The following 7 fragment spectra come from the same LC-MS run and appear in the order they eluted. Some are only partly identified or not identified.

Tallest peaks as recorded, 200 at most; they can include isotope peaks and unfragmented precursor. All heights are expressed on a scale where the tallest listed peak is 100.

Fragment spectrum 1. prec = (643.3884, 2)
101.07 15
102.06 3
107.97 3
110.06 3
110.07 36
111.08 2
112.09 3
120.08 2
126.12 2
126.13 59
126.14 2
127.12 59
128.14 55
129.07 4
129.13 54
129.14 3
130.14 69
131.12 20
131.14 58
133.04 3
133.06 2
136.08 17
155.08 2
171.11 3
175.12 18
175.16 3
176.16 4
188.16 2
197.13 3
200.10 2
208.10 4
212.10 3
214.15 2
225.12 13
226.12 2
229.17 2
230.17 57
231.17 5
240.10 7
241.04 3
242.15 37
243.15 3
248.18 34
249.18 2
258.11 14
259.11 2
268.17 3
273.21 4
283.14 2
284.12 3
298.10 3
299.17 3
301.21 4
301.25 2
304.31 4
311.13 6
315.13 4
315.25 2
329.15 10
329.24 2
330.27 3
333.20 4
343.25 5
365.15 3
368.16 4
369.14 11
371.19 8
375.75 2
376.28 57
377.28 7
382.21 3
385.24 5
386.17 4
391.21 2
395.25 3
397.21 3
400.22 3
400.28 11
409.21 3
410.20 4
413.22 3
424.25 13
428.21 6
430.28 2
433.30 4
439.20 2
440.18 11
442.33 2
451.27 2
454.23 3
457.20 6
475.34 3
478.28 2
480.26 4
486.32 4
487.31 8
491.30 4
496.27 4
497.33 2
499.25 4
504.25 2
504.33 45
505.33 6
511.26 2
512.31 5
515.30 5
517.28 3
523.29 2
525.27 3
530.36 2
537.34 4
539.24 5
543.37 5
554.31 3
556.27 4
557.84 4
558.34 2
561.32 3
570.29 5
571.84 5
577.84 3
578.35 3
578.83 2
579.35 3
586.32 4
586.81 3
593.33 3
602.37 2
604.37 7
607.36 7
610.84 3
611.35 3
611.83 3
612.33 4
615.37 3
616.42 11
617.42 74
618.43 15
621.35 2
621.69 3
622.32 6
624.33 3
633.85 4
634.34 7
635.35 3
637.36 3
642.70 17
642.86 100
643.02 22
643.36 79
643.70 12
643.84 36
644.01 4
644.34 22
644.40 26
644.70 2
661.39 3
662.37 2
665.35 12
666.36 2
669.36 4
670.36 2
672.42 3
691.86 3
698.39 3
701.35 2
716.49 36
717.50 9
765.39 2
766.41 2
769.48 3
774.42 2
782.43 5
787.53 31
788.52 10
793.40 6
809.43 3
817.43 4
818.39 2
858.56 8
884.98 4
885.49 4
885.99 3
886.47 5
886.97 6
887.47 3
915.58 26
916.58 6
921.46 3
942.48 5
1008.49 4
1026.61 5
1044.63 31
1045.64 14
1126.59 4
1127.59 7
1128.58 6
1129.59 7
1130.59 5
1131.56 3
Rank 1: IQEGAAVLQK(+229.16)
Posterior probability: 0.99
Theoretical neutral mass: 1284.7604 Da; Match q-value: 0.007
Peak assignments: imm Q 101.07 | imm E 102.06 | reporter 126.12 | reporter 126.13 | reporter 127.12 | reporter 128.14 | internal GA 129.07 | reporter 129.13 | reporter 129.14 | reporter 130.14 | reporter 131.14 | internal AV 171.11 | internal GAA 200.10 | a2+ 214.15 | b2-NH3+ 225.12 | intact tag 230.17 | intact tag isotope 231.17 | internal QE-H2O 240.10 | b2+ 242.15 | b2+ isotope 243.15 | internal QE 258.11 | internal QE isotope 259.11 | internal GAAV 299.17 | internal QEG 315.13 | internal EGAA 329.15 | b3+ 371.19 | y1+ 376.28 | y1+ isotope 377.28 | internal QEGA 386.17 | a4+ 400.22 | b4-H2O+ 410.20 | b4+ 428.21 | y2-NH3+ 487.31 | b5+ 499.25 | y2+ 504.33 | y2+ isotope 505.33 | b6+ 570.29 | y9-H2O++ 577.84 | y9-H2O++ isotope 578.35 | y3+ 617.42 | y3+ isotope 618.43 | b7+ 669.36 | b7+ isotope 670.36 | y4+ 716.49 | y4+ isotope 717.50 | y5+ 787.53 | y6+ 858.56 | y7+ 915.58 | y7+ isotope 916.58 | y8-H2O+ 1026.61 | y8+ 1044.63 | y8+ isotope 1045.64

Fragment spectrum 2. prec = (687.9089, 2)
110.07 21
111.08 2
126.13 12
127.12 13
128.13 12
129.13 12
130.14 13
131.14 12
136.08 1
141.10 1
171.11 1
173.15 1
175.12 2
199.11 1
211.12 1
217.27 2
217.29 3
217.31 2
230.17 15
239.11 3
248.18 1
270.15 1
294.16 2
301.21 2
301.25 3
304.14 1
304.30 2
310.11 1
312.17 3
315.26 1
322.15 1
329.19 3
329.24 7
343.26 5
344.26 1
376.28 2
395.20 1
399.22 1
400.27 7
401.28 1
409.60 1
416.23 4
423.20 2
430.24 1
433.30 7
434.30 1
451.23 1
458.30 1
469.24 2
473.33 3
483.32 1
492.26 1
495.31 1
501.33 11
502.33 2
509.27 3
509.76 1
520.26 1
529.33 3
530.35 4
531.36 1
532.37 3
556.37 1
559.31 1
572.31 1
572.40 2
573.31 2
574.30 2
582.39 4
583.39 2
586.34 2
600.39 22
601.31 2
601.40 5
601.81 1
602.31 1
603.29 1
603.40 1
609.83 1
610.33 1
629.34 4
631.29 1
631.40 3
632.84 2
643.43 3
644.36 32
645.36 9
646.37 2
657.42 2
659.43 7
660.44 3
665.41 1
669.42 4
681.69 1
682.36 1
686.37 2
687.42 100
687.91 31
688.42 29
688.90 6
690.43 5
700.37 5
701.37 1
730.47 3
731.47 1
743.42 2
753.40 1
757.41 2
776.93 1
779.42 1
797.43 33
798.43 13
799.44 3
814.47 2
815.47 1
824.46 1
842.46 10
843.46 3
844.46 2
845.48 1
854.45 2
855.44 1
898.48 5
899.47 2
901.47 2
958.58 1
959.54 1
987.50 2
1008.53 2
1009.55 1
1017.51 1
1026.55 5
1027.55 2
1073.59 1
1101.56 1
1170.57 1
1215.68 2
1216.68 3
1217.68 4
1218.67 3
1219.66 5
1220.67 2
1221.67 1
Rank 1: (+229.16)-ADLDVTGPK(+229.16) isolated at M+1
Posterior probability: 0.99
Theoretical neutral mass: 1372.7968 Da; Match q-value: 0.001
Peak assignments: reporter 126.13 | reporter 127.12 | reporter 128.13 | reporter 129.13 | reporter 130.14 | reporter 131.14 | intact tag 230.17 | b1+ 301.21 | y1+ 376.28 | b2+ 416.23 | y2+ 473.33 | a3+ 501.33 | a3+ isotope 502.33 | b3+ 529.33 | y3+ 530.35 | y4+ 631.40 | b4+ 644.36 | b4+ isotope 645.36 | y5+ 730.47 | y5+ isotope 731.47 | b5+ 743.42 | y6+ 845.48 | b7+ 901.47 | y7+ 958.58

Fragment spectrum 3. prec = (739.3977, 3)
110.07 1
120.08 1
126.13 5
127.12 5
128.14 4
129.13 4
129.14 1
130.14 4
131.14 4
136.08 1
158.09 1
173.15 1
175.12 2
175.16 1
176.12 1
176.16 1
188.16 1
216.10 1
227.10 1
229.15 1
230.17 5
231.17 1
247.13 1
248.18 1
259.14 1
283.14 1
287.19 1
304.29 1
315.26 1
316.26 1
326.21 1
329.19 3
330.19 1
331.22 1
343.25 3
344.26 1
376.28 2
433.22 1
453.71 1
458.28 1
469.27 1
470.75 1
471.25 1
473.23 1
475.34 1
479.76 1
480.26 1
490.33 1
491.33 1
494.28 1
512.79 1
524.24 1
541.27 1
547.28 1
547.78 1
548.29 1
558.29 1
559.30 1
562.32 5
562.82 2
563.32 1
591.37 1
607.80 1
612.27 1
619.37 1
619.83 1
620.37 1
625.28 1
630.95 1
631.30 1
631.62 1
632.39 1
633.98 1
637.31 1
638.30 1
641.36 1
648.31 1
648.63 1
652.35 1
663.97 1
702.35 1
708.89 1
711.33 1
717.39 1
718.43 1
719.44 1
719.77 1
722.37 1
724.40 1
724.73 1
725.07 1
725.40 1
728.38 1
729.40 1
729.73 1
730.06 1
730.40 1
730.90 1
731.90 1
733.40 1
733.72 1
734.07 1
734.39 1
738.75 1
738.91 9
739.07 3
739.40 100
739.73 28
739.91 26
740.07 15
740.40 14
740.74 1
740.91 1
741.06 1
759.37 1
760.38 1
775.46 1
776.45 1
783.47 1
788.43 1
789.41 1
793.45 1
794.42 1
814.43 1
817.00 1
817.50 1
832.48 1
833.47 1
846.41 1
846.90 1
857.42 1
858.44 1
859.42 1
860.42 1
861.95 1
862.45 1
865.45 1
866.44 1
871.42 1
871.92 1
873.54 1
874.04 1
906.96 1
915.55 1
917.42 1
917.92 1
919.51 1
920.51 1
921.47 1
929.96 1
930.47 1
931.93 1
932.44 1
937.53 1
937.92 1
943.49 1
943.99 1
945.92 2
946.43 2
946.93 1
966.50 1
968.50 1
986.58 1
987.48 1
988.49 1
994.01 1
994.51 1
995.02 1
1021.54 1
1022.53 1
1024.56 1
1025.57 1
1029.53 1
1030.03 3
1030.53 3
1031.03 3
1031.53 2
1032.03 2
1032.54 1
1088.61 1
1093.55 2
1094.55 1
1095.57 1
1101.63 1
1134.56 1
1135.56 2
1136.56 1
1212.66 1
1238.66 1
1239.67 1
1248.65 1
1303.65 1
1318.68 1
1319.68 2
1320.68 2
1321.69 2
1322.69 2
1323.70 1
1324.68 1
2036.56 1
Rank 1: not identified

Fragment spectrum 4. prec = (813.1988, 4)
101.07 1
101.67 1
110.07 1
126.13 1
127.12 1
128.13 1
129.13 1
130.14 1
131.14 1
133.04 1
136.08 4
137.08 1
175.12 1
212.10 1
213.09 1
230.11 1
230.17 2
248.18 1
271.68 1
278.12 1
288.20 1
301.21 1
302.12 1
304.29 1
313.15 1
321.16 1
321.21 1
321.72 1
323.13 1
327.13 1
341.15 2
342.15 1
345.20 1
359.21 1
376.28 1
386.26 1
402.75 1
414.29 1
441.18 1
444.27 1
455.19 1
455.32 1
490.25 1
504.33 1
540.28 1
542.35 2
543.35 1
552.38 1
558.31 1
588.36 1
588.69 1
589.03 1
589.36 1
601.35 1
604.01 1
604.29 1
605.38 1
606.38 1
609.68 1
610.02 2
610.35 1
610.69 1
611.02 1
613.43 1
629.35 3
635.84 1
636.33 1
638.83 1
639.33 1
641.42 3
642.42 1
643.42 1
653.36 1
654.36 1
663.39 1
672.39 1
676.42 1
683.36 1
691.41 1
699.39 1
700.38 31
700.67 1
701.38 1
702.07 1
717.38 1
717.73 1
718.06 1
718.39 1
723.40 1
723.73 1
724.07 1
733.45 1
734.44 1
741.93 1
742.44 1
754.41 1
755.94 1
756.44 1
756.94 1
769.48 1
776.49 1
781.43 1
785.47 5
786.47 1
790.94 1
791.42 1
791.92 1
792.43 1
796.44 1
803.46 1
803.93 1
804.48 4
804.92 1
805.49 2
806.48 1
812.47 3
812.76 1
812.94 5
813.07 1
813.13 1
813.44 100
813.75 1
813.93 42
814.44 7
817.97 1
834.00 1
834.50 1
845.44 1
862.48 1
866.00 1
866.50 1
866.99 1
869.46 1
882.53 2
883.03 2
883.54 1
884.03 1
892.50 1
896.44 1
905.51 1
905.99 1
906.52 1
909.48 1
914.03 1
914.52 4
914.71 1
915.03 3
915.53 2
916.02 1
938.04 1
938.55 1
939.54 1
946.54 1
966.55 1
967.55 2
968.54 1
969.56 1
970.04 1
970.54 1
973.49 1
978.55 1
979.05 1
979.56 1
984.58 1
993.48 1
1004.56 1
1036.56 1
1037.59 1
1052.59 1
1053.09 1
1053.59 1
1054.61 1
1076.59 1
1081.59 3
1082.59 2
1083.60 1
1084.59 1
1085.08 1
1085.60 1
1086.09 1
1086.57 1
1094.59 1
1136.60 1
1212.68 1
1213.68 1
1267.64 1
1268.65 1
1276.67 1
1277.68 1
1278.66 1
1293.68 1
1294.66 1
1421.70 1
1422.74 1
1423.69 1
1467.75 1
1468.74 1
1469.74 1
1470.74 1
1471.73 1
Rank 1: (+229.16)-AIQVYYNPDQPPK(+229.16)P(+15.99)GMIEGATQK(+229.16) isolated at M+1
Posterior probability: 0.70
Not ruled out: (+229.16)-AIQVYYNPDQPPK(+229.16)PGM(+15.99)IEGATQK(+229.16) isolated at M+1 [0.25]
The fragments leave the site open.
Peak assignments, assuming the first: imm Q 101.07 | reporter 126.13 | reporter 127.12 | reporter 128.13 | reporter 129.13 | reporter 130.14 | reporter 131.14 | imm Y 136.08 | imm Y isotope 137.08 | internal GAT-H2O 212.10 | internal GAT 230.11 | intact tag 230.17 | b1+ 301.21 | internal P(+15.99)GM 302.12 | internal NPD 327.13 | internal PDQ 341.15 | internal PDQ isotope 342.15 | y1+ 376.28 | b2+ 414.29 | internal YYN 441.18 | internal NPDQ 455.19 | y2+ 504.33 | b3+ 542.35 | b3+ isotope 543.35 | internal PPK(+229.16) 552.38 | y3-NH3+ 588.36 | y3-NH3+ isotope 589.36 | y3+ 605.38 | y13+++ 610.02 | y13+++ isotope 610.35 | y13+++ 2nd isotope 610.69 | y13+++ 3rd isotope 611.02 | a4+ 613.43 | b4+ 641.42 | b4+ isotope 642.42 | b4+ 2nd isotope 643.42 | y4+ 676.42 | y16+++ 723.40 | y16+++ isotope 723.73 | y16+++ 2nd isotope 724.07 | y5+ 733.45 | a5+ 776.49 | b5-H2O+ 786.47 | b5+ 804.48 | b5+ isotope 805.49 | prec++++ 812.94 | y6+ 862.48 | y12++ 866.00 | y13-H2O++ 905.51 | y13++ 914.52 | y13++ isotope 915.03 | y13++ 2nd isotope 915.53 | b6+ 967.55 | b6+ isotope 968.54 | b6+ 2nd isotope 969.56 | y14-NH3++ 970.04 | y14-NH3++ isotope 970.54 | y14++ 978.55 | y14++ isotope 979.05 | y14++ 2nd isotope 979.56 | a7+ 1053.59 | b7+ 1081.59 | b7+ isotope 1082.59 | prec+++ 1083.60 | y16++ 1084.59 | y10+ 1276.67 | y10+ isotope 1277.68 | b19-NH3++ 1278.66 | b9+ 1293.68

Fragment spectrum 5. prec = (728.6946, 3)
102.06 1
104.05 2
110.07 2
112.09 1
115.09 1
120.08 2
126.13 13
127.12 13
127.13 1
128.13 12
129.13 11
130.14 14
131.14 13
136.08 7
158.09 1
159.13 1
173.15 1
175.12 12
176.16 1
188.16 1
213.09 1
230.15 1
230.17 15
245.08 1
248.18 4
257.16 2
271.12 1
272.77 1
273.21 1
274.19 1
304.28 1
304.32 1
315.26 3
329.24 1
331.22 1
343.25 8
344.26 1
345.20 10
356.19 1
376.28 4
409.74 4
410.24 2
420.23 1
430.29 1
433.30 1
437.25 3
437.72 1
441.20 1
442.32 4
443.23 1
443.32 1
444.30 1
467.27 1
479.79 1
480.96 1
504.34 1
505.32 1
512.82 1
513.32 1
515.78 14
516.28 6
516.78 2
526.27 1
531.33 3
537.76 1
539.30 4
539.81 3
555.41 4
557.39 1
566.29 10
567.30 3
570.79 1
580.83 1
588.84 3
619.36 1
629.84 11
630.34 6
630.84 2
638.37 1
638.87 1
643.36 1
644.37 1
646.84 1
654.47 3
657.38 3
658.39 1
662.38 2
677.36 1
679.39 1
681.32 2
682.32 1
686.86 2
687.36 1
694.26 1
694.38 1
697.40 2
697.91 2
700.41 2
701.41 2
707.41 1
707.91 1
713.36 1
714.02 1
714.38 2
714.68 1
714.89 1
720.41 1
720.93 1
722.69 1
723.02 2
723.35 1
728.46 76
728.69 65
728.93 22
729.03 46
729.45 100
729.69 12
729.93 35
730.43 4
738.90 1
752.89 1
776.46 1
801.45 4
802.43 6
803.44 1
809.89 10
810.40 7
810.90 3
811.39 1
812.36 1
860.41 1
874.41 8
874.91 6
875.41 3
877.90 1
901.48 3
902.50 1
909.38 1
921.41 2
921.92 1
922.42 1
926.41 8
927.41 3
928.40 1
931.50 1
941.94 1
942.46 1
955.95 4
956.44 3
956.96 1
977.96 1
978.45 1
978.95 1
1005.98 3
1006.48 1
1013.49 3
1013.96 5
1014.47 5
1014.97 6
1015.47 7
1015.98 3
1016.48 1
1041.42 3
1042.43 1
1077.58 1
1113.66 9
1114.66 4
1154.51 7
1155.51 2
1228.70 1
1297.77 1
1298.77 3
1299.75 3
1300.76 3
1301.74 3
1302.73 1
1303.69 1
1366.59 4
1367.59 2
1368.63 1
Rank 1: (+229.16)-ISTMRPDIDNMDEYVR
Posterior probability: 0.99
Theoretical neutral mass: 2183.0554 Da; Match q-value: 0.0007; Termini: one end was not made by the enzyme
Peak assignments: imm E 102.06 | imm M 104.05 | imm R-NH3 112.09 | reporter 126.13 | reporter 127.12 | reporter 127.13 | reporter 128.13 | reporter 129.13 | reporter 130.14 | reporter 131.14 | imm Y 136.08 | y1-NH3+ 158.09 | y1+ 175.12 | internal PD 213.09 | intact tag 230.17 | internal DE 245.08 | y2-NH3+ 257.16 | y2+ 274.19 | a1+ 315.26 | b1+ 343.25 | b1+ isotope 344.26 | b5++ 409.74 | b5++ isotope 410.24 | y3-NH3+ 420.23 | b2+ 430.29 | y3+ 437.25 | internal PDID 441.20 | b7++ 515.78 | b7++ isotope 516.28 | b7++ 2nd isotope 516.78 | b3+ 531.33 | y4+ 566.29 | y4+ isotope 567.30 | b9++ 629.84 | b9++ isotope 630.34 | b9++ 2nd isotope 630.84 | b4+ 662.38 | y5+ 681.32 | y5+ isotope 682.32 | b10++ 686.86 | b10++ isotope 687.36 | prec-H2O+++ 722.69 | prec-NH3+++ 723.02 | prec+++ 728.69 | prec+++ isotope 729.03 | b5-NH3+ 801.45 | b12++ 809.89 | b12++ isotope 810.40 | b12++ 2nd isotope 810.90 | b12++ 3rd isotope 811.39 | y6+ 812.36 | b13++ 874.41 | b13++ isotope 874.91 | b13++ 2nd isotope 875.41 | y14++ 877.90 | y7-NH3+ 909.38 | y15++ 921.41 | y15++ isotope 921.92 | y15++ 2nd isotope 922.42 | y7+ 926.41 | y7+ isotope 927.41 | y7+ 2nd isotope 928.40 | b14++ 955.95 | y8+ 1041.42 | y8+ isotope 1042.43 | y9+ 1154.51 | y9+ isotope 1155.51 | y11+ 1366.59 | y11+ isotope 1367.59

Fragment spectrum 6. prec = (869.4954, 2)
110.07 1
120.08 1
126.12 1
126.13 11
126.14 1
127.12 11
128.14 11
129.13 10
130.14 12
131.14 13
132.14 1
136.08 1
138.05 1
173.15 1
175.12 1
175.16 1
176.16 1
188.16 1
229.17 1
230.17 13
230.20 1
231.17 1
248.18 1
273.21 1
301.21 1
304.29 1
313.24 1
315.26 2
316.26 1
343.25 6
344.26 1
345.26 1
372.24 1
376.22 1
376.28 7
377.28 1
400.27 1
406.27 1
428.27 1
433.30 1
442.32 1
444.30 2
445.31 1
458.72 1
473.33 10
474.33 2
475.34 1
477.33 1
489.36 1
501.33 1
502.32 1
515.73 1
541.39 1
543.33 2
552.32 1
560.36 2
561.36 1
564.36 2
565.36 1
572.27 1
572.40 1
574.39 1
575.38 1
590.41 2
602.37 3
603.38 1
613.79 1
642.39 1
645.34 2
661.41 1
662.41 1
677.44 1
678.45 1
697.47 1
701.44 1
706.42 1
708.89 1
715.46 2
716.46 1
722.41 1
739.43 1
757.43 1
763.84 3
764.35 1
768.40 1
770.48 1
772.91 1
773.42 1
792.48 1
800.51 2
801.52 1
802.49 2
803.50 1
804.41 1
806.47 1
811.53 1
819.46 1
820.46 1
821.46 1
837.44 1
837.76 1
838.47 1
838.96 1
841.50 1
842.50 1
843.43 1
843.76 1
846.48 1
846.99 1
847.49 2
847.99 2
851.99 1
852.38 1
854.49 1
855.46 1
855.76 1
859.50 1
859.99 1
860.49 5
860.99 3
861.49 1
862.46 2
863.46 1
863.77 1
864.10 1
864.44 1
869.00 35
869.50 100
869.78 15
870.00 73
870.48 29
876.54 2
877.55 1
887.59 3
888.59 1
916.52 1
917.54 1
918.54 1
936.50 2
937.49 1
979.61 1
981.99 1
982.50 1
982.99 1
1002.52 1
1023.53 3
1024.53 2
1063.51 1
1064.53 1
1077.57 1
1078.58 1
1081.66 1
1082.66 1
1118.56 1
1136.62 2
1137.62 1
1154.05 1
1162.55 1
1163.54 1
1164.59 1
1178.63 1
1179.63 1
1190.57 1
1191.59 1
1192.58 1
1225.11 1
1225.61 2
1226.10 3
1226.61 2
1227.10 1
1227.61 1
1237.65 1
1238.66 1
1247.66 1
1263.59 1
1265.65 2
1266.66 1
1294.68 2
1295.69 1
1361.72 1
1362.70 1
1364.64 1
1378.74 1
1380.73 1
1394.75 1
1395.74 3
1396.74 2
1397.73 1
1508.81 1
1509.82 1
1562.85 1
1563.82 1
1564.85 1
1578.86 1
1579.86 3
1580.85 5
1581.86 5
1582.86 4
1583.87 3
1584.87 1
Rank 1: (+229.16)-LTGTLSGW(+31.99)TSPK(+229.16)
Posterior probability: 0.90
Theoretical neutral mass: 1736.9714 Da; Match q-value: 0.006
Peak assignments: reporter 126.12 | reporter 126.13 | reporter 127.12 | reporter 128.14 | reporter 129.13 | reporter 130.14 | reporter 131.14 | reporter isotope 132.14 | intact tag 230.17 | intact tag isotope 231.17 | a1+ 315.26 | a1+ isotope 316.26 | b1+ 343.25 | b1+ isotope 344.26 | b1+ 2nd isotope 345.26 | y1+ 376.28 | y1+ isotope 377.28 | b2+ 444.30 | b2+ isotope 445.31 | y2+ 473.33 | y2+ isotope 474.33 | b3+ 501.33 | y3+ 560.36 | y3+ isotope 561.36 | b4+ 602.37 | b4+ isotope 603.38 | y4+ 661.41 | y4+ isotope 662.41 | b5+ 715.46 | b5+ isotope 716.46 | b6+ 802.49 | b6+ isotope 803.50 | b7-H2O+ 841.50 | b7-H2O+ isotope 842.50 | b7+ 859.50 | prec-H2O++ 860.49 | prec-H2O++ isotope 860.99 | prec-H2O++ 2nd isotope 861.49 | y5-NH3+ 862.46 | y5-NH3+ isotope 863.46 | prec++ 869.50 | prec++ isotope 870.00 | y6+ 936.50 | y7+ 1023.53 | y7+ isotope 1024.53 | b8+ 1077.57 | b8+ isotope 1078.58 | y8+ 1136.62 | y8+ isotope 1137.62 | b9+ 1178.63 | b9+ isotope 1179.63 | y9+ 1237.65 | y9+ isotope 1238.66 | b10-H2O+ 1247.66 | b10+ 1265.65 | b10+ isotope 1266.66 | y10+ 1294.68 | y10+ isotope 1295.69 | b11+ 1362.70 | y11+ 1395.74 | y11+ isotope 1396.74

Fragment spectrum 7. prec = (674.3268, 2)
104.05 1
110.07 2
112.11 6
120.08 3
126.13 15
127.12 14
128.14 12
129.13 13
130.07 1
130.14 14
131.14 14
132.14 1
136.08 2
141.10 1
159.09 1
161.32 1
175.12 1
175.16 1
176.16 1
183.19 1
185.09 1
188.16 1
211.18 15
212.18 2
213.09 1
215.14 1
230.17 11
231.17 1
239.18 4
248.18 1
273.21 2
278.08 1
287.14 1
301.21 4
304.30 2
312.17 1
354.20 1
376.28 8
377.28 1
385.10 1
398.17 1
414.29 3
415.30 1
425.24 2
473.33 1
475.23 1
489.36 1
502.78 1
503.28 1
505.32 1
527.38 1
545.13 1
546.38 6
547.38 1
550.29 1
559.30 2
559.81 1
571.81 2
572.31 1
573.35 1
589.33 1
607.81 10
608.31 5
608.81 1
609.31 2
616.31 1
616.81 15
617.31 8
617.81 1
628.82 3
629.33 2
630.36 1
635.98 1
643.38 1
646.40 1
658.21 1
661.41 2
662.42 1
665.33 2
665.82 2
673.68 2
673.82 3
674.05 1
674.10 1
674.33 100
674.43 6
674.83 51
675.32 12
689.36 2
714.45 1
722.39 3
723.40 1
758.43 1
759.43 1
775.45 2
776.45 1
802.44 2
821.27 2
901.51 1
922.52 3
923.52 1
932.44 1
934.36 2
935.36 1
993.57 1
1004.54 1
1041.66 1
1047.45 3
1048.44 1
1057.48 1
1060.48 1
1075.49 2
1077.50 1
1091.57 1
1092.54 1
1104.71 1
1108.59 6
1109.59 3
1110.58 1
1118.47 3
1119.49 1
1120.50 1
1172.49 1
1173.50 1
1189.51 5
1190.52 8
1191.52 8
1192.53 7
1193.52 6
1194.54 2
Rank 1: (+229.16)-ALLYLC(+57.02)GGDD with a sodium ion in place of a proton (+21.982 Da); the site is not settled
Posterior probability: 0.40
Peak assignments: reporter 126.13 | reporter 127.12 | reporter 128.14 | reporter 129.13 | reporter 130.14 | reporter 131.14 | reporter isotope 132.14 | imm Y 136.08 | intact tag 230.17 | intact tag isotope 231.17 | a1+ 273.21 | b1+ 301.21 | y4+ 385.10 | b2+ 414.29 | b2+ isotope 415.30 | b3+ 527.38 | y5+ 545.13 | y6+ 658.21 | prec-H2O++ 665.33 | prec-NH3++ 665.82 | prec++ 674.33 | prec++ isotope 674.83 | y7+ 821.27 | y8+ 934.36 | y8+ isotope 935.36 | y9+ 1047.45

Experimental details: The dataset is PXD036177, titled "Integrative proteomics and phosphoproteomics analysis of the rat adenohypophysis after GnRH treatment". Sample origin: Rattus norvegicus. Sample conditions: material: adenohypophysis; multiplexed conditions: negative control and GnRH (gonadorelin) treated. Digestion of the proteins employed trypsin. Fragment spectra were generated by HCD and measured on Q Exactive HF.